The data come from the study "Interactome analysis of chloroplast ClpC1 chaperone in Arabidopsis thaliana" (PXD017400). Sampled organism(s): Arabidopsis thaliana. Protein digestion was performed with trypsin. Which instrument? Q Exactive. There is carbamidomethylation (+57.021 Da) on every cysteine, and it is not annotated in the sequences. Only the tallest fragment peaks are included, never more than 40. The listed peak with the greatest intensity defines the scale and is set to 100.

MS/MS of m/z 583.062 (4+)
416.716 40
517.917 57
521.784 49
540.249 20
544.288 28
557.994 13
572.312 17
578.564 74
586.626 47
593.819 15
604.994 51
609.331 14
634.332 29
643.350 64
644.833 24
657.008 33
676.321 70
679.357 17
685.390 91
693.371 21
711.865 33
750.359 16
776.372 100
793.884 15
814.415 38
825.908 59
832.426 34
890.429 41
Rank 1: SGMKIGRIEDVTPIPTDSTRR
Probability: 90%
Close rivals: none found
Formula: C97H169N31O33S
Share of listed intensity explained: 43%
Neutral mass: 2328.219 Da
Residues the ladder does not order: S1-M3, K4-I5, G6-E9, P13-I14, P15-T16, D17-R21
Peak assignments: {"634.332": "y5", "832.426": "y7", "416.716": "y7++", "521.784": "y9++", "572.312": "y10++", "679.357": "y12++", "604.994": "y16+++", "685.390": "y18+++", "544.288": "b10++", "593.819": "b11++", "814.415": "y7-H2O", "578.564": "p-H2O++++"}